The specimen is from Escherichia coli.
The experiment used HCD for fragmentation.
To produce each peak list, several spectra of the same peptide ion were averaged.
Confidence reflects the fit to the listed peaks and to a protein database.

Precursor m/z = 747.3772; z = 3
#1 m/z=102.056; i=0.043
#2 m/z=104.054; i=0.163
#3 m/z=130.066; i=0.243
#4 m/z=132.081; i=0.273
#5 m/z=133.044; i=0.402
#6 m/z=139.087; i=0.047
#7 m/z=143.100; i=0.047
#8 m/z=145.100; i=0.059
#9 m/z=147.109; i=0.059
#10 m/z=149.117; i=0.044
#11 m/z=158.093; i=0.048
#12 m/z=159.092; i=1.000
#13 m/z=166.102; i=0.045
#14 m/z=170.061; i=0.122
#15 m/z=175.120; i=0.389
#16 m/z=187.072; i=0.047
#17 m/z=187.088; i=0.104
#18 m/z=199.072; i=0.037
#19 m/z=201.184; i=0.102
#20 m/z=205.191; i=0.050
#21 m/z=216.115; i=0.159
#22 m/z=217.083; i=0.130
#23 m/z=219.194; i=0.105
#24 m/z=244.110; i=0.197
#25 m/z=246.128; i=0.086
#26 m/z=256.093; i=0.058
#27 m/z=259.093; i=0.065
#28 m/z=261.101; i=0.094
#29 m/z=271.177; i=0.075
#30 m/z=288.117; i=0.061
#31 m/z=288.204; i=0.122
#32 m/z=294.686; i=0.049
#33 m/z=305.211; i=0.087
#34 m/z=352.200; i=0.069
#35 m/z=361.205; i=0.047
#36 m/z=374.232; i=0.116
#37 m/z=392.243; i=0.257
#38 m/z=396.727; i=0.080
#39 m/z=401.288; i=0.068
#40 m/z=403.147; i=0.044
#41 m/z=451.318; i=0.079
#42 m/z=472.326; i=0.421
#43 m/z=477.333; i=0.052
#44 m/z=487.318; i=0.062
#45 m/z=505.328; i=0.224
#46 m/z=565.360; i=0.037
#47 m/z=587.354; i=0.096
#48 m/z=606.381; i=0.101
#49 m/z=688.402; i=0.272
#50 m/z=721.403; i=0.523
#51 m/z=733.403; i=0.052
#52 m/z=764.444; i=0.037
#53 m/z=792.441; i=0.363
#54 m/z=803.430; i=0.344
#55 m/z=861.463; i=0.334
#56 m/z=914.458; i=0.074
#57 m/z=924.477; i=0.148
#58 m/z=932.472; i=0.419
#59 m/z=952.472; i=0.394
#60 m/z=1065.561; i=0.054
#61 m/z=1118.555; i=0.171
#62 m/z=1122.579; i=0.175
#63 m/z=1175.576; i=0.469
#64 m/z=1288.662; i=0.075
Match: (itraq8)-SITDAC(cam)IGWEDTDALLR - 99%
Elemental formula: C89[13C]7H154N25[15N]O33S
Monoisotopic mass: 2239.1098 Da
Share of listed intensity explained: 74%
Backbone bonds with an ion: 16 of 16
From protein: Phospho-2-dehydro-3-deoxyheptonate aldolase, Phe-sensitive (aroG, P0AB91)
Species: Escherichia coli
Order not shown by the fragments: none
Fragment ions:
- y(1), 175.120
- y(2), 288.204
- y(3), 401.288
- y(4), 472.326
- y(5), 587.354
- y(6), 688.402
- y(7), 803.430
- y(8), 932.472
- y(9), 1118.555
- y(10), 1175.576
- y(11), 1288.662
- b(1), 392.243
- b(2), 505.328
- b(3), 606.381
- b(4), 721.403
- b(5), 792.441
- b(6), 952.472
- b(7), 1065.561
- b(8), 1122.579
- y(1)-NH3, 158.093
- y(2)-NH3, 271.177
- y(8)-H2O, 914.458
- b(2)-H2O, 487.318
- a(2), 477.333
- a(5), 764.444
- a(6), 924.477
- int. DA, 187.072
- int. TD-H2O, 199.072
- int. GW-CO, 216.115
- int. TD, 217.083
- int. GW, 244.110
- int. TDA, 288.117
- int. DTDA, 403.147
- imm. E, 102.056
- imm. C(cam), 133.044
- imm. W, 159.092
- tag ion, 305.211